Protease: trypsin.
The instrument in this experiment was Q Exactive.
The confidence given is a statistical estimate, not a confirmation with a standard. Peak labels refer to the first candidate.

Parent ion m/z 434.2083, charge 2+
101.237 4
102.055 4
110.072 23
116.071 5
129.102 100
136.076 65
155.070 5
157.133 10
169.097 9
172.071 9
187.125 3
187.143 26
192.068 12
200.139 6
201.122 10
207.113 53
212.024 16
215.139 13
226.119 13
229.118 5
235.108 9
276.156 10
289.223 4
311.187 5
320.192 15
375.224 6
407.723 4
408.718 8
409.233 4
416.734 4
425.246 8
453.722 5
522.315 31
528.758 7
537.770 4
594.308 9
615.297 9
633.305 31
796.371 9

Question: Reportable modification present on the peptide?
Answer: The answer is no.

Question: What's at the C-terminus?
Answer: K, lysine.

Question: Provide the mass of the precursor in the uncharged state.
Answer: It comes to 866.402 Da, via (m/z − 1.00728) × 2.

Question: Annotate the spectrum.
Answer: y1-H2O at 129.10, immonium Y at 136.08, a2 at 207.11, y5 at 633.31, y2 at 276.16, y5-H2O at 615.30, b2 at 235.11, y6 at 796.37, y3 at 375.22, immonium E at 102.06

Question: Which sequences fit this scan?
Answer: AYEEVEK, highly likely, 90%

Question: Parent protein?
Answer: Sucrose-6-phosphate hydrolase (sacA, P07819), residues 12 to 18.

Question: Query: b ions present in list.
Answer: b2.

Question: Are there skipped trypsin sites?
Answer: Zero missed sites.

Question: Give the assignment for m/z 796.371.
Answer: The ion observed at m/z 796.371 is y6. It represents the last 6 residues (YEEVEK), charge 1+.